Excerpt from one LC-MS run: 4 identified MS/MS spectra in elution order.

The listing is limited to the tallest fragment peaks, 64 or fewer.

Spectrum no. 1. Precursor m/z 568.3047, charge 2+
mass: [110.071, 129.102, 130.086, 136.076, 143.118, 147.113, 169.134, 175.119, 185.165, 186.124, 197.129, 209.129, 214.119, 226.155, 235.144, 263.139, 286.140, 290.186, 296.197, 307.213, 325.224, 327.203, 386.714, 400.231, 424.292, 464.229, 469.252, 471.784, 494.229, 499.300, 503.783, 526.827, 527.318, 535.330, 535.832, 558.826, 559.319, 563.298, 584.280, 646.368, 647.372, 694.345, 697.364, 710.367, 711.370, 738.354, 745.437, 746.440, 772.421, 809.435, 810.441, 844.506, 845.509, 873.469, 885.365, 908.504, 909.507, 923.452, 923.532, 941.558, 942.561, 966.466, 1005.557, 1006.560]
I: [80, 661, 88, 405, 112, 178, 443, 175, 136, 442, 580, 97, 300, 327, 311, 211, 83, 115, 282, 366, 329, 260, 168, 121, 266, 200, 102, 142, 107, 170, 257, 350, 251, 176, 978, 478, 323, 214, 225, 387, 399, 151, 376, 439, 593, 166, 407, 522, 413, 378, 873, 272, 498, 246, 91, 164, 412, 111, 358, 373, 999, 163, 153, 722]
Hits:
1) VYTPQEISAK [90%]
Modifications: none
Theoretical neutral mass: 1134.5921 Da
Taxon: Sulfurospirillum multivorans
Neutral mass: 1134.595 Da
Order taken from the database: V1-Y2, P4-A9
Annotation: 129.102 (y1-H2O); 772.421 (y7); 136.076 (imm. Y); 235.144 (a2); 873.469 (y8); 263.139 (b2); 147.113 (y1); 386.714 (y7²⁺); 130.086 (y1-NH3)

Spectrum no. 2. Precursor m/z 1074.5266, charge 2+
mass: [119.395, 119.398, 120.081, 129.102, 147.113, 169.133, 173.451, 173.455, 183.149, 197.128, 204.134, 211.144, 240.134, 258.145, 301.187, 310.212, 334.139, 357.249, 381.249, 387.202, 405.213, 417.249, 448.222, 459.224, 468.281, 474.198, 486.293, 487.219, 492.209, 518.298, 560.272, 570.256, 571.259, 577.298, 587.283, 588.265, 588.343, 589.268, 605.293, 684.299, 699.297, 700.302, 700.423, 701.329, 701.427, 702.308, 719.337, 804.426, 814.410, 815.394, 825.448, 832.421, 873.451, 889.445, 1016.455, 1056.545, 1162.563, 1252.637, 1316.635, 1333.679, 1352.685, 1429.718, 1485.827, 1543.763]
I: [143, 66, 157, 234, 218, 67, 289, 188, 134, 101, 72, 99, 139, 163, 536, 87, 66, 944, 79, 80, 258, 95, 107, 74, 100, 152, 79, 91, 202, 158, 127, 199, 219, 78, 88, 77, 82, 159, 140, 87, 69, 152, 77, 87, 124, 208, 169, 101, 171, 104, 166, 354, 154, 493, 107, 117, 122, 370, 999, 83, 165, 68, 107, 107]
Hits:
1) TGFGEINLPAMQPGSSIM(+15.99)PGK [90%]
Modifications: oxidation on M18
Theoretical neutral mass: 2147.0391 Da
Neutral mass: 2147.039 Da
Order taken from the database: T1-E5, P9-Q12, P13-I17
Annotation: 1316.635 (y13); 301.187 (y3); 889.445 (y9); 1252.637 (y13-CH4SO); 832.421 (b8); 129.102 (y1-H2O); 147.113 (y1); 702.308 (b7-NH3); 492.209 (b5); 814.410 (b8-H2O); 719.337 (b7); 825.448 (y9-CH4SO); 589.268 (internal-PGSSIM(+15.99)); 120.081 (imm. F); 474.198 (b5-H2O); 605.293 (b6); 1543.763 (y15); 448.222 (y4); 815.394 (b8-NH3); 804.426 (a8); 587.283 (b6-H2O); 701.329 (b7-H2O); 577.298 (a6); 204.134 (y2); 1429.718 (y14); 334.139 (internal-FGE)

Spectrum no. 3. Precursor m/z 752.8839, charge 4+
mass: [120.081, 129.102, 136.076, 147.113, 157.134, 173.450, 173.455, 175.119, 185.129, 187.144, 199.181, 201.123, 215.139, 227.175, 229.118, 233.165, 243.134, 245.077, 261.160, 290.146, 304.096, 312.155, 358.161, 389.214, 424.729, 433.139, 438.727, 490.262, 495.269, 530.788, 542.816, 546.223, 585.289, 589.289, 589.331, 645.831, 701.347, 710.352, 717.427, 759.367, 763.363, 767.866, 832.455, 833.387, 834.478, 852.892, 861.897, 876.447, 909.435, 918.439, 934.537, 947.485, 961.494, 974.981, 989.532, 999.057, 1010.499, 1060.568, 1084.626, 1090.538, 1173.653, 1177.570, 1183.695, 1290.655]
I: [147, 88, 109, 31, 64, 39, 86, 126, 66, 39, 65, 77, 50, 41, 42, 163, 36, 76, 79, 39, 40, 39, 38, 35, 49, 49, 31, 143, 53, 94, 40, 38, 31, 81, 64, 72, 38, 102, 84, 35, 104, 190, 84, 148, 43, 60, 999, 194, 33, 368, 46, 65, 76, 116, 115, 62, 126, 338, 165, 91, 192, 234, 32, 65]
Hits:
1) YKDLQDIIAILGMDELSEEDKVTVDR [99%]
Modifications: none
Theoretical neutral mass: 3007.5060 Da
Taxon: Sulfurospirillum multivorans
Neutral mass: 3007.506 Da
Order taken from the database: Y1-D6
Annotation: 861.897 (y15²⁺); 918.439 (y16²⁺); 1060.568 (b9); 1177.570 (y10); 876.447 (b7); 1173.653 (b10); 767.866 (y13²⁺); 833.387 (y14²⁺); 490.262 (y4); 1010.499 (y18²⁺); 175.119 (y1); 974.981 (y17²⁺); 989.532 (b8); 136.076 (imm. Y); 763.363 (b6); 710.352 (y12²⁺); 530.788 (b9²⁺); 1090.538 (y9); 832.455 (y7); 717.427 (y6); 589.289 (y10²⁺); 201.123 (internal-LS); 961.494 (y8); 245.077 (internal-DE); 645.831 (y11²⁺); 185.129 (internal-IA); 1290.655 (y11); 199.181 (internal-II-CO); 157.134 (internal-IA-CO); 589.331 (y5); 852.892 (y15-H2O²⁺); 495.269 (b8²⁺); 215.139 (internal-EL-CO); 433.139 (internal-GMDE); 229.118 (internal-DL); 227.175 (internal-II); 304.096 (internal-GMD); 290.146 (y2); 701.347 (y12-H2O²⁺); 358.161 (internal-DEL); 243.134 (internal-EL); 389.214 (y3); 909.435 (y16-H2O²⁺); 438.727 (b7²⁺)

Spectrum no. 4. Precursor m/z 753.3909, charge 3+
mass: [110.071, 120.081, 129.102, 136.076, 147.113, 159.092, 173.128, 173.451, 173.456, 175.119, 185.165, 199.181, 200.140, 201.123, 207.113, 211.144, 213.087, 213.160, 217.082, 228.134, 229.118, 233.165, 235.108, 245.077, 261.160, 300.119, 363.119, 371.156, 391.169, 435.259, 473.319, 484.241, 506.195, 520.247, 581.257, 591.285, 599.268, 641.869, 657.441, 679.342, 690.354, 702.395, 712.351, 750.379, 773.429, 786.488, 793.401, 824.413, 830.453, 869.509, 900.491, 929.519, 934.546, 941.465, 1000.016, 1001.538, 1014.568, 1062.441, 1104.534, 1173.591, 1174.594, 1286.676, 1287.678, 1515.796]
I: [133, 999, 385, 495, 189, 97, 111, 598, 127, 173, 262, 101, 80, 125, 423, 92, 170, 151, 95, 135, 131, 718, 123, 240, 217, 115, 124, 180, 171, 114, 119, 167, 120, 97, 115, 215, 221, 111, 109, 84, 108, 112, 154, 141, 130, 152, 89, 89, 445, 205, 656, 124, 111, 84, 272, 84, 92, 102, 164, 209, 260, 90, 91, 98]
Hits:
1) FLPDSAIDLIDEVGASFHLAK [90%]
Modifications: none
Theoretical neutral mass: 2257.1630 Da
Neutral mass: 2257.151 Da
Order taken from the database: F1-L2, P3-L9, D11-E12, S16-A20
Annotation: 120.081 (imm. F); 233.165 (a2); 830.453 (y8); 129.102 (y1-H2O); 1174.594 (y11+i); 599.268 (internal-PDSAID); 261.160 (b2); 1173.591 (y11); 147.113 (y1); 371.156 (internal-PDSA); 484.241 (internal-PDSAI); 228.134 (internal-VGA); 110.071 (imm. H); 773.429 (y7); 201.123 (y2-NH3); 929.519 (y9); 300.119 (internal-PDS); 702.395 (y6); 1287.678 (y12+i); 1286.676 (y12); 200.140 (y2-H2O)

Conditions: Organisms in this study: Sulfurospirillum multivorans and Sulfurospirillum cavolei NBRC 109482. Conditions of this sample: material: cells; extract: crude extract, short SDS gel cleanup. Enzyme used for proteolysis: trypsin. The instrument in this experiment was Orbitrap Fusion; ions were fragmented by HCD.